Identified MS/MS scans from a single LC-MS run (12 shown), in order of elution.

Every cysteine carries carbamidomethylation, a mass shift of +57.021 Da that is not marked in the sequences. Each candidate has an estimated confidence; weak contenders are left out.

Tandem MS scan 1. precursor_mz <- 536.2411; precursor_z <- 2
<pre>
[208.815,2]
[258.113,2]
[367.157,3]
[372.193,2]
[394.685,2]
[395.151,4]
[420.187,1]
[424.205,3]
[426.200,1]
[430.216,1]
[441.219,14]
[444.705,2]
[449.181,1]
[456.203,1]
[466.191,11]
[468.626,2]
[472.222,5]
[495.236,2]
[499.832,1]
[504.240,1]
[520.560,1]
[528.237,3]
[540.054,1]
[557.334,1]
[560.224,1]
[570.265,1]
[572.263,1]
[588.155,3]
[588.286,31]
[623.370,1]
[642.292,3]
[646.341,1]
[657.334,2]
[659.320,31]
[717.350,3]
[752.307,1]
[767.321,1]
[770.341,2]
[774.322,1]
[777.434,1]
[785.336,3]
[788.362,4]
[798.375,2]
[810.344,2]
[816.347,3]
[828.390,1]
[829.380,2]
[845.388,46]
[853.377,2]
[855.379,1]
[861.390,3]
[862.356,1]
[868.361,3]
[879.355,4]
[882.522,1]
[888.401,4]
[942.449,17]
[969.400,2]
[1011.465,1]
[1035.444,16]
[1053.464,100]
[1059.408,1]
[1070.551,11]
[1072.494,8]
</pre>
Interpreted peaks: 441.219 -> y3 +HER | 588.286 -> y4 +F | 659.320 -> y5 +A | 788.362 -> y6 +E | 394.685 -> y6++ | 845.388 -> y7 +G | 942.449 -> y8 +P | 642.292 -> y5-NH3 | 395.151 -> b4-H2O | 466.191 -> b5-H2O | 879.355 -> b8-H2O
Proposed peptide: EPGEAFHER
Reliability: 0.99
Elemental formula: C46H66N14O16 | Theoretical neutral mass: 1070.4781 Da | Error: -9.8 ppm | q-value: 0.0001

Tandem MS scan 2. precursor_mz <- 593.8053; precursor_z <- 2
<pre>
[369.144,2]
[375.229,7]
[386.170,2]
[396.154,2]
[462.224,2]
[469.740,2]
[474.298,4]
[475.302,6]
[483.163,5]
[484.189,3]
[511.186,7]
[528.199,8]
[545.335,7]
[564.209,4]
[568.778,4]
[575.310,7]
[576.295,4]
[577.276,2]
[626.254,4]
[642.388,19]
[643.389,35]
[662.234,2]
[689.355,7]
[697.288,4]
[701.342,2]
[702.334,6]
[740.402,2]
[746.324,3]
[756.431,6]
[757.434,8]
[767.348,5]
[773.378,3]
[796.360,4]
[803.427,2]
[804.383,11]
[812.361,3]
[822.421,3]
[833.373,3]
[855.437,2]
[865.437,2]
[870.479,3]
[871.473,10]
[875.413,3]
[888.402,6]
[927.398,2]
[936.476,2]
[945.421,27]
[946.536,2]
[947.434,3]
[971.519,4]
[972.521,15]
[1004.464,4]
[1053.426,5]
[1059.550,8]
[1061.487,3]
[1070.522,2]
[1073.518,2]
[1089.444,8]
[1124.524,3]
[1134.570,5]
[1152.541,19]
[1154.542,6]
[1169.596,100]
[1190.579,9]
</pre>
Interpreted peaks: 375.229 -> y3 +LSR | 474.298 -> y4 +V | 545.335 -> y5 +A | 642.388 -> y6 +P | 756.431 -> y7 +N | 870.479 -> y8 +N | 971.519 -> y9 +T | 528.199 -> b5-NH3
Proposed peptide: QSTNNPAVLSR
Reliability: 0.90
Elemental formula: C48H83N17O18 | Theoretical neutral mass: 1185.6102 Da | Error: -11.9 ppm | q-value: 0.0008

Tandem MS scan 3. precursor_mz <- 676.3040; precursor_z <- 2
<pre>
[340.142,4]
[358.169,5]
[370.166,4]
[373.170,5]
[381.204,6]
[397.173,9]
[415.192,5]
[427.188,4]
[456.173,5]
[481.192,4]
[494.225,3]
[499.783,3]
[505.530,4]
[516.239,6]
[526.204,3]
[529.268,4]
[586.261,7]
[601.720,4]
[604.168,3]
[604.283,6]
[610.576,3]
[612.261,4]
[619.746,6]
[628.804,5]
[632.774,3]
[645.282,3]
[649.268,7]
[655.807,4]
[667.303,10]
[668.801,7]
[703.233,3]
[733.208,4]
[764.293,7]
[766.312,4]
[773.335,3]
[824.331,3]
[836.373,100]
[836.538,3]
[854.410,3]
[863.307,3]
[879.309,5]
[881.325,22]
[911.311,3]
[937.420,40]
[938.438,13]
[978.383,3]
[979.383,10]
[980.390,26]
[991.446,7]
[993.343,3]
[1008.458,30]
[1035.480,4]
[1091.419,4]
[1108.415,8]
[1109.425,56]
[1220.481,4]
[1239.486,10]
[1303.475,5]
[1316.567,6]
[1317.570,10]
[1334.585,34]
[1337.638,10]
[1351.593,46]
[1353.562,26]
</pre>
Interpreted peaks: 370.166 -> y6++ | 836.373 -> y7 +P | 937.420 -> y8 +T | 1008.458 -> y9 +A | 415.192 -> b5 | 516.239 -> b6 +T | 667.303 -> parent-H2O++ | 358.169 -> ATNA internal | 456.173 -> PDNE internal
Proposed peptide: GATNATPDNESFK
Reliability: 0.90
Elemental formula: C56H86N16O23 | Theoretical neutral mass: 1350.6052 Da | Error: -8.7 ppm | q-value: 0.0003

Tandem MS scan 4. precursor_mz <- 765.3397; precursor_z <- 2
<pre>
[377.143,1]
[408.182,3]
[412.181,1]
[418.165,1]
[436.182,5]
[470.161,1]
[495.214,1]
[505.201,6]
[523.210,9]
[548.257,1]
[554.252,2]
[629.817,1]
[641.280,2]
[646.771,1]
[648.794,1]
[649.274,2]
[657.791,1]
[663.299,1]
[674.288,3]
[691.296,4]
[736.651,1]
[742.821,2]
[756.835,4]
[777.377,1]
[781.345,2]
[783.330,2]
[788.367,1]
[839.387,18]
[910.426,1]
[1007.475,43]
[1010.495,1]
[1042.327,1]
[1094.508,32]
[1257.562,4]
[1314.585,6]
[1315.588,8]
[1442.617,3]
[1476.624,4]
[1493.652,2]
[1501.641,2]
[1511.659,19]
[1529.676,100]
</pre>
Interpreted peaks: 554.252 -> y4 | 641.280 -> y5 +S | 839.387 -> y7 +PT | 910.426 -> y8 +A | 1007.475 -> y9 +P | 1094.508 -> y10 +S | 1257.562 -> y11 +Y | 1314.585 -> y12 +G | 657.791 -> y12++ | 1442.617 -> y13 +Q | 436.182 -> b4 | 523.210 -> b5 +S | 691.296 -> b7 +PA | 788.367 -> b8 +P | 648.794 -> y12-H2O++ | 649.274 -> y12-NH3++ | 418.165 -> b4-H2O | 505.201 -> b5-H2O | 674.288 -> b7-NH3 | 408.182 -> a4 | 495.214 -> a5 | 756.835 -> parent-NH3++ | 1529.676 -> parent | 1315.588 -> y12 isotope
Proposed peptide: SQGYSPAPTSYTDR
Reliability: 0.99
Elemental formula: C65H96N18O25 | Theoretical neutral mass: 1528.6794 Da | Error: -9.5 ppm | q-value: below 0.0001

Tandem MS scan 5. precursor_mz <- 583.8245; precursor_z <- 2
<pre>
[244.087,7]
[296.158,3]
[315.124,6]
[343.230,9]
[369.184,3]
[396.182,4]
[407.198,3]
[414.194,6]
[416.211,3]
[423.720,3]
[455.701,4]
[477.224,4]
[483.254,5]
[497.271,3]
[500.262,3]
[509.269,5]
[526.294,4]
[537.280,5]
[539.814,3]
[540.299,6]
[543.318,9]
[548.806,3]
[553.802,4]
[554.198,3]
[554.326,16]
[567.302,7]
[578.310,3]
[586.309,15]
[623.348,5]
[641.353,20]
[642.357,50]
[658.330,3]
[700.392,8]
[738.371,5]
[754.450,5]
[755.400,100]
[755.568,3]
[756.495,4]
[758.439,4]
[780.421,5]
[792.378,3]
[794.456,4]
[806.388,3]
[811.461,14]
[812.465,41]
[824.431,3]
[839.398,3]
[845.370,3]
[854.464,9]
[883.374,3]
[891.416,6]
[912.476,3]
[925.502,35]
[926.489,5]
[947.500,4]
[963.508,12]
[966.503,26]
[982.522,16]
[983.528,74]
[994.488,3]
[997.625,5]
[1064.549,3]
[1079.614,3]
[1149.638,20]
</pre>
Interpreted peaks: 343.230 -> y3 +PVK | 554.326 -> y5 +PN | 641.353 -> y6 +S | 811.461 -> y8 +GI | 925.502 -> y9 +N | 982.522 -> y10 +G | 526.294 -> b6 | 623.348 -> y6-H2O | 483.254 -> y10-NH3++ | 396.182 -> b5-NH3 | 509.269 -> b6-NH3
Proposed peptide: ALGNGISPNPVK
Reliability: 0.99
Elemental formula: C51H87N15O16 | Theoretical neutral mass: 1165.6455 Da | Error: -9.5 ppm | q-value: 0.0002

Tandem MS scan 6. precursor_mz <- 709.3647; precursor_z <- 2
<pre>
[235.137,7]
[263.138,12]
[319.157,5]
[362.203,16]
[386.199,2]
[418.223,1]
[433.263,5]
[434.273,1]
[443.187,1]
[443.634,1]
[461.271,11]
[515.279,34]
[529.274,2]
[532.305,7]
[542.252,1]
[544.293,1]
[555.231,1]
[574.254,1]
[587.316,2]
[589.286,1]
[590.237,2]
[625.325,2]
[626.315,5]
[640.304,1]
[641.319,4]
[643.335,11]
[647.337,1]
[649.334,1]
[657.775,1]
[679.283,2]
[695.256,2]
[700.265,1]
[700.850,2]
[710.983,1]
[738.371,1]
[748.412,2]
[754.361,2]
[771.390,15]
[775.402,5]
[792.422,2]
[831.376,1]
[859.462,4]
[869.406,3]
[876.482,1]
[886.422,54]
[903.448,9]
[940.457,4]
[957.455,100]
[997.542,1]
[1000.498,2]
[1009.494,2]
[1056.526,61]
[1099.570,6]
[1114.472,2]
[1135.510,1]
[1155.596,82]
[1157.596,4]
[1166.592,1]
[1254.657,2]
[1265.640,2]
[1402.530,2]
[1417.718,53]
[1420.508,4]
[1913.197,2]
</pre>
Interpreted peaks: 319.157 -> y3 +GDK | 418.223 -> y4 +V | 515.279 -> y5 +P | 643.335 -> y6 +Q | 771.390 -> y7 +Q | 386.199 -> y7++ | 886.422 -> y8 +D | 957.455 -> y9 +A | 1056.526 -> y10 +V | 1155.596 -> y11 +V | 1254.657 -> y12 +V | 263.138 -> b2 +YV | 362.203 -> b3 +V | 461.271 -> b4 +V | 532.305 -> b5 +A | 647.337 -> b6 +D | 775.402 -> b7 +Q | 903.448 -> b8 +Q | 1000.498 -> b9 +P | 1099.570 -> b10 +V | 625.325 -> y6-H2O | 626.315 -> y6-NH3 | 754.361 -> y7-NH3 | 869.406 -> y8-NH3 | 700.850 -> parent-NH3++ | 1417.718 -> parent | 443.187 -> ADQQ internal
Proposed peptide: YVVVADQQPVGDK
Reliability: 0.99
Elemental formula: C63H100N16O21 | Theoretical neutral mass: 1416.7249 Da | Error: -7.1 ppm | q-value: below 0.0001

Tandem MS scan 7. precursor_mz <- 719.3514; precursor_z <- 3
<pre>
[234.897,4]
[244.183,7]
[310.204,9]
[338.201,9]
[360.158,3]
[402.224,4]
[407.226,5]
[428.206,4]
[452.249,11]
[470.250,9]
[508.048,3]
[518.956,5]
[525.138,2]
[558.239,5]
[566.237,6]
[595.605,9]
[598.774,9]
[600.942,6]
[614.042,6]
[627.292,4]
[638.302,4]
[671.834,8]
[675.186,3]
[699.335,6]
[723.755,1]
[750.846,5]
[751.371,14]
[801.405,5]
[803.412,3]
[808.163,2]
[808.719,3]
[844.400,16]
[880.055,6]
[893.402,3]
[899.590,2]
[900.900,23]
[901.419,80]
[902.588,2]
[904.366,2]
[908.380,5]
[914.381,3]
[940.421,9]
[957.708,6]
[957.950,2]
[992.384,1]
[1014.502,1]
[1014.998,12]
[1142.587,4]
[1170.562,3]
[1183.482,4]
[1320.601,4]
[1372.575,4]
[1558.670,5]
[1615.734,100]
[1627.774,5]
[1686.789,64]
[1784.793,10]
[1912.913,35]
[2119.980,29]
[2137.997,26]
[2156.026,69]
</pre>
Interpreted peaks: 801.405 -> y7 | 1014.502 -> y9 +NV | 1142.587 -> y10 +Q | 671.834 -> y12++ +EA | 1615.734 -> y15 +DSA | 1686.789 -> y16 +A | 1912.913 -> b18 | 338.201 -> b3-H2O | 452.249 -> b4-H2O | 638.302 -> b6-H2O
Proposed peptide: ELINADSAEAQNVAQDKDPK
Reliability: 0.90
Elemental formula: C89H146N26O36 | Theoretical neutral mass: 2155.0393 Da | Error: -3.2 ppm | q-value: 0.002

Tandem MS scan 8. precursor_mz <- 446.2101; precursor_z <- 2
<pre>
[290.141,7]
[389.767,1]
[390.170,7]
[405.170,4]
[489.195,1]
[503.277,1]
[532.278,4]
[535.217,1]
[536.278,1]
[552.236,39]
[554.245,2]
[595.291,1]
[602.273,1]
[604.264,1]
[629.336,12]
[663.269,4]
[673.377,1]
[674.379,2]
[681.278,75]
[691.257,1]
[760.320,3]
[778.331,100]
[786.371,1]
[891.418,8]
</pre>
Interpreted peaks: 290.141 -> y2 +DR | 405.170 -> y3 +D | 552.236 -> y4 +F | 681.278 -> y5 +E | 778.331 -> y6 +P | 602.273 -> b5 | 535.217 -> y4-NH3 | 663.269 -> y5-H2O | 760.320 -> y6-H2O | 891.418 -> parent | 489.195 -> PEFD internal
Proposed peptide: LPEFDDR
Reliability: 0.99
Elemental formula: C39H58N10O14 | Theoretical neutral mass: 890.4134 Da | Error: -8.7 ppm | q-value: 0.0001

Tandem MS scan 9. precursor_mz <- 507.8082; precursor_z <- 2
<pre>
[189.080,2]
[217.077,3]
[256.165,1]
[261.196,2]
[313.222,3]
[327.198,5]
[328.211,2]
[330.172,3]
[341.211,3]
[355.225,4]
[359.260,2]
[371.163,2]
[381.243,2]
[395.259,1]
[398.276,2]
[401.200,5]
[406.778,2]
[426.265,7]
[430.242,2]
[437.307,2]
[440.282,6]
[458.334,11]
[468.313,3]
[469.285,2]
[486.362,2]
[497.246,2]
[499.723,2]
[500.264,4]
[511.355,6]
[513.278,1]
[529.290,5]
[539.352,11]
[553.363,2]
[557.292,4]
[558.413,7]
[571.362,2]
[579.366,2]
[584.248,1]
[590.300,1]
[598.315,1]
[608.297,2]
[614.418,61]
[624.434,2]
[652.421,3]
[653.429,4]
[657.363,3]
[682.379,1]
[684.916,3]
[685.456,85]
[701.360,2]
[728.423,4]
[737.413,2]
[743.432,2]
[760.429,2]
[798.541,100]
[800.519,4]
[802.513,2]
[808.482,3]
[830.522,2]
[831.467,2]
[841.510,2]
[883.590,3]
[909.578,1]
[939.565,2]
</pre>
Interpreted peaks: 359.260 -> y3 +VIK | 458.334 -> y4 +V | 614.418 -> y6 +GV | 685.456 -> y7 +A | 798.541 -> y8 +L | 217.077 -> b2 +SE | 330.172 -> b3 +L | 401.200 -> b4 +A | 557.292 -> b6 +GV | 909.578 -> y9-H2O | 737.413 -> b8-H2O | 256.165 -> GVV internal | 327.198 -> AGVV internal
Proposed peptide: SELAGVVVIK
Reliability: 0.99
Elemental formula: C46H83N11O14 | Theoretical neutral mass: 1013.6121 Da | Error: -10.1 ppm | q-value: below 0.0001

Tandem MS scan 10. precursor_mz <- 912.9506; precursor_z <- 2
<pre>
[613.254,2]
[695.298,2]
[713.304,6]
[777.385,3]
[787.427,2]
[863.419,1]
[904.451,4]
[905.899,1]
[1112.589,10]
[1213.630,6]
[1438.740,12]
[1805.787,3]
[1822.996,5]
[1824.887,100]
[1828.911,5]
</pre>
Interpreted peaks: 787.427 -> y6 | 1112.589 -> y9 +PLD | 1213.630 -> y10 +T | 1438.740 -> y12 +PQ | 777.385 -> y13++ +D | 863.419 -> y15++ +GD | 713.304 -> b7 | 695.298 -> b7-H2O | 1824.887 -> parent
Proposed peptide: VGDDPQTPLDQELIER
Reliability: 0.90
Elemental formula: C77H125N21O30 | Theoretical neutral mass: 1823.8901 Da | Error: -1.9 ppm | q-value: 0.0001

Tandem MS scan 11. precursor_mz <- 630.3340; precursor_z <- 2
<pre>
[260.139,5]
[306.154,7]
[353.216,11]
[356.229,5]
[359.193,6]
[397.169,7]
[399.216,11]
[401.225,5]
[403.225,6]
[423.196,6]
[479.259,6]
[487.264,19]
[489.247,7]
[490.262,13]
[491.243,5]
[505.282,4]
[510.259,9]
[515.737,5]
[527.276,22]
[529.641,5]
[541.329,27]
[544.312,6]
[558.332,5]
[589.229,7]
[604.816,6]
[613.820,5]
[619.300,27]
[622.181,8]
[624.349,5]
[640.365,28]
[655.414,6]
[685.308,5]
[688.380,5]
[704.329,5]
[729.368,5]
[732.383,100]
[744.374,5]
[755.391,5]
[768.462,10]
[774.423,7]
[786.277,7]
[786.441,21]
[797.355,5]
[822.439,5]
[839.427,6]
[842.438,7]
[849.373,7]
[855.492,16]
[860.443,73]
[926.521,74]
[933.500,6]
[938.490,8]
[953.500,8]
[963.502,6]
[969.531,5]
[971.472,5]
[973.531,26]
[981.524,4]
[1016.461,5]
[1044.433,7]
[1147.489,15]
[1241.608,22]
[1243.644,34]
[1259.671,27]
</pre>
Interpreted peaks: 403.225 -> y3 +LDR | 490.262 -> y4 +S | 619.300 -> y5 +E | 732.383 -> y6 +L | 860.443 -> y7 +Q | 973.531 -> y8 +L | 487.264 -> y8++ | 399.216 -> b4 | 527.276 -> b5 +Q | 640.365 -> b6 +L | 969.531 -> b9 +ESL | 842.438 -> y7-H2O | 510.259 -> b5-NH3 | 839.427 -> b8-NH3
Proposed peptide: GDILQLESLDR at M+1
Reliability: 0.90
Elemental formula: C53H91N15O20 | Theoretical neutral mass: 1257.6565 Da

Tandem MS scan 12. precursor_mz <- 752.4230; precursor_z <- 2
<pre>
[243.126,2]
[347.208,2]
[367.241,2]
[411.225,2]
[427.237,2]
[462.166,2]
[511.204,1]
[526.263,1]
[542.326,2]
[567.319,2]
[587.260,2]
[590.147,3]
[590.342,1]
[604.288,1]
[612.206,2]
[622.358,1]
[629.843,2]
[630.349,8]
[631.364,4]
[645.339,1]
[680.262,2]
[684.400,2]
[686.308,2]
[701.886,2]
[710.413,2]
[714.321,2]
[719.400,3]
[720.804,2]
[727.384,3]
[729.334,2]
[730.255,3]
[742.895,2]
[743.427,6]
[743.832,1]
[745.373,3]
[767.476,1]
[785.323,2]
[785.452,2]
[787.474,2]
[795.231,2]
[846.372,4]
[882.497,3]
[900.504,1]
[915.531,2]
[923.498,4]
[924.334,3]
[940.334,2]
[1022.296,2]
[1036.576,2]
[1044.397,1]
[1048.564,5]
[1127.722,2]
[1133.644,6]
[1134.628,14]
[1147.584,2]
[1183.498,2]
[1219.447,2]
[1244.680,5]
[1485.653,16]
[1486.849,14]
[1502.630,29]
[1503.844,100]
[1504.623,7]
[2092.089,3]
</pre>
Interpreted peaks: 622.358 -> y6 | 719.400 -> y7 +P | 923.498 -> y9 +FG | 1036.576 -> y10 +L | 1133.644 -> y11 +P | 567.319 -> y11++ | 631.364 -> y12++ +K | 785.452 -> b7 | 882.497 -> b8 +P | 1244.680 -> b12 | 710.413 -> b6-H2O | 743.427 -> parent-H2O++ | 1503.844 -> parent
Proposed peptide: ELKPLFGPGFTGLK
Reliability: 0.90
Elemental formula: C73H114N16O18 | Theoretical neutral mass: 1502.8497 Da | Error: -12.1 ppm | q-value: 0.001

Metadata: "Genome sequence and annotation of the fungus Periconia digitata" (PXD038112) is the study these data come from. The sample material stems from Periconia digitata. Digestion protease: trypsin. Instrument: timsTOF Pro.